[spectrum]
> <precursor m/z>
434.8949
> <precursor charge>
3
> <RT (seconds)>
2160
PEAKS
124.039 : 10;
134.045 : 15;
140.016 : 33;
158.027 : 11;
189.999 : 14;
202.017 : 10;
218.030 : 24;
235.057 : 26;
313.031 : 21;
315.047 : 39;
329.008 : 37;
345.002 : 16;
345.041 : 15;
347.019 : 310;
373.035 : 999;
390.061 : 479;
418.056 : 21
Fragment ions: y_1 +D (134.045)
Peptide: LNEGKHLYTLD
Conf.: 0.60
Measured neutral mass: 1301.663 Da

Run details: Species in the dataset: Escherichia coli and Homo sapiens. Conditions of this sample: strain: A549; material: cells. The peptides went into the measurement without being digested by a protease. Recorded with HCD fragmentation (instrument: Orbitrap Exploris 480).